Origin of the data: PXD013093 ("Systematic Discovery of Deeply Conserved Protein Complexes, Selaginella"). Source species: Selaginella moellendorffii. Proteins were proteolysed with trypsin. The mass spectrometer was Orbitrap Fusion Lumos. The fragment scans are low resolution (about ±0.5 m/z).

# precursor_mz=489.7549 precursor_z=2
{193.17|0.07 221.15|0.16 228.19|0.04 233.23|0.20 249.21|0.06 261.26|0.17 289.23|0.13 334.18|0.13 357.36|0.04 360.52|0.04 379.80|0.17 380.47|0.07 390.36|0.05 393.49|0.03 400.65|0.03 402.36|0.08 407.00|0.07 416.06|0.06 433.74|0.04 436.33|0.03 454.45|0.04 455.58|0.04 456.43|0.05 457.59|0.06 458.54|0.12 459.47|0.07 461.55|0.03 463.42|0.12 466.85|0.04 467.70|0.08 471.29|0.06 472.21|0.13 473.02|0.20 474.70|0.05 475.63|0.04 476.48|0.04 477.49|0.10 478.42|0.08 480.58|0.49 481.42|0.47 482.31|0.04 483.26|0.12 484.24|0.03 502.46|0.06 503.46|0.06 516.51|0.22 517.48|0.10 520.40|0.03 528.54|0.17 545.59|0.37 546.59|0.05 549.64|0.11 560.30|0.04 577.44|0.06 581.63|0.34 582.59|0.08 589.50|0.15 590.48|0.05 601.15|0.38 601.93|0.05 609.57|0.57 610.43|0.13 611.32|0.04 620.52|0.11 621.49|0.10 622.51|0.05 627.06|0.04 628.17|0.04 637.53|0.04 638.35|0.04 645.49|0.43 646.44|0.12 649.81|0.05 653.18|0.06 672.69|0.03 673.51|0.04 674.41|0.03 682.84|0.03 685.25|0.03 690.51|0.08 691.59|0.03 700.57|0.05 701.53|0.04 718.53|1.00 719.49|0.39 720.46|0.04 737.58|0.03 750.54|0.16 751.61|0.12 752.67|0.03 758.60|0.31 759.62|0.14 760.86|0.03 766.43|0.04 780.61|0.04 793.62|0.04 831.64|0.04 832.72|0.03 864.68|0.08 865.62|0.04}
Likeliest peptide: GYIENLNR, 0.99
Mods: none; Error: +2.2 ppm; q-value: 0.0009; Neutral mass: 977.495 Da; Residues the ladder does not order: G1-Y2, N7-R8
Assigned peaks:
* 480.58 = parent-H2O(2+)
* 645.49 = y5
* 758.60 = y6
* 516.51 = y4
* 379.80 = y6(2+)
* 221.15 = b2
* 759.62 = y6 iso1
* 289.23 = y2
* 334.18 = b3
* 646.44 = y5 iso1
* 463.42 = b4
* 517.48 = y4 iso1
* 690.51 = b6
* 402.36 = y3
* 193.17 = a2
* 577.44 = b5
* 673.51 = b6-NH3
* 560.30 = b5-NH3
* 691.59 = b6 iso1